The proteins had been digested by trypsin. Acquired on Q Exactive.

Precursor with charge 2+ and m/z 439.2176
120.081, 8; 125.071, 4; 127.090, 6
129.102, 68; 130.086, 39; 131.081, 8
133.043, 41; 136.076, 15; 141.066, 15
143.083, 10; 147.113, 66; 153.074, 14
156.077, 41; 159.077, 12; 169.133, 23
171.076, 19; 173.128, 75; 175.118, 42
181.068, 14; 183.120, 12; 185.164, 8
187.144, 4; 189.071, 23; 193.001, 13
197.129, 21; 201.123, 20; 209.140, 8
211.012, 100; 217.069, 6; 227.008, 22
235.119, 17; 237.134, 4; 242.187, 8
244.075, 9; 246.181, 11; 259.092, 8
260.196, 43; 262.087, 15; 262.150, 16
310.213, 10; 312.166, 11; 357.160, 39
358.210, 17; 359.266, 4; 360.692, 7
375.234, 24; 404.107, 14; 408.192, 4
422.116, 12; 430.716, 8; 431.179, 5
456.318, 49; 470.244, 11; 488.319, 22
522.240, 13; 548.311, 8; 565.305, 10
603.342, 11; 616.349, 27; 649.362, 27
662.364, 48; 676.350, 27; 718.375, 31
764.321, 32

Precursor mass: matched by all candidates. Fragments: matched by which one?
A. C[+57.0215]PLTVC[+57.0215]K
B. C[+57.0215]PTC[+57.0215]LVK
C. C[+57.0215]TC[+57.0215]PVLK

C. Match counts for b and y ions: 1 for A, 3 for B and 7 for C.

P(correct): 0.99
Fragment assignments:
ion	m/z
y1-H2O	129.102
y1	147.113
y4	456.318
y2	260.196
a1	133.043
y1-NH3	130.086
int(C[+57.0215]PV)	357.160
y5	616.349
b2	262.087
b3-H2O	404.107
b3	422.116
int(C[+57.0215]PVL)	470.244
int(PVL)	310.213
b2-H2O	244.075
y2-H2O	242.187
y3	359.266